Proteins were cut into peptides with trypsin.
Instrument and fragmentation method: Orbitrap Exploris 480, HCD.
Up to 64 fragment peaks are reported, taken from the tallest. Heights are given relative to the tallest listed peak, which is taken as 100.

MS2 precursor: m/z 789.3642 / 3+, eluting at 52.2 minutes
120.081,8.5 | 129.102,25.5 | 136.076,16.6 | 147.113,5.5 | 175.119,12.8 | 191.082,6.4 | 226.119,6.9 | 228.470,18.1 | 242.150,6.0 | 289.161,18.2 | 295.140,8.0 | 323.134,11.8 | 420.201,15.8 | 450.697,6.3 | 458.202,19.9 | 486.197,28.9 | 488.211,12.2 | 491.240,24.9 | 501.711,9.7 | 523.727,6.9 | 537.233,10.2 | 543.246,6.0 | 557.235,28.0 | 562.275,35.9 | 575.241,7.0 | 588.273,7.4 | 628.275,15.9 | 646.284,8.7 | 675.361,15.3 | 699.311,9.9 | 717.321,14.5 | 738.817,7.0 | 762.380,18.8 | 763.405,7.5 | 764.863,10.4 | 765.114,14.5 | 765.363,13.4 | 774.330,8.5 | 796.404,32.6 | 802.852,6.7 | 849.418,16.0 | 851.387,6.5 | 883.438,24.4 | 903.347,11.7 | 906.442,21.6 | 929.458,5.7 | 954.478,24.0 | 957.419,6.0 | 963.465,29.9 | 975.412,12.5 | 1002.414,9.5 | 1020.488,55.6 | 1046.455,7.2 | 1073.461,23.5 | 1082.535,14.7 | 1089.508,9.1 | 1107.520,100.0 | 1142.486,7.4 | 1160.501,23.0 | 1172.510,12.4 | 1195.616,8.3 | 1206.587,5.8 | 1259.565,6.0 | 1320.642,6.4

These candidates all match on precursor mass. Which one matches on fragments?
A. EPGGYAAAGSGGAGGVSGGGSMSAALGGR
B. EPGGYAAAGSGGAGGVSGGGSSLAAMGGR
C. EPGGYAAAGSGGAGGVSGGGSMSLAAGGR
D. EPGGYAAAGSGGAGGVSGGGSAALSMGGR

Choice B (EPGGYAAAGSGGAGGVSGGGSSLAAMGGR). Number of matched b and y ions: 18 for A, 22 for B, 18 for C and 19 for D.

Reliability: 99%
Peak labels:
136.08 → Y immonium
175.12 → y1
289.16 → y3
323.13 → b4-H2O
420.20 → y4
486.20 → b5-H2O
491.24 → y5
557.24 → b6-H2O
562.28 → y6
575.24 → b6
628.28 → b7-H2O
646.28 → b7
675.36 → y7
699.31 → b8-H2O
717.32 → b8
762.38 → y8
774.33 → b9
849.42 → y9
906.44 → y10
957.42 → b12-H2O
963.47 → y11
975.41 → b12
1020.49 → y12
1046.46 → b13
1089.51 → y13-H2O
1107.52 → y13
1142.49 → b15-H2O
1160.50 → b15
1206.59 → y14
1259.57 → b16
1320.64 → y16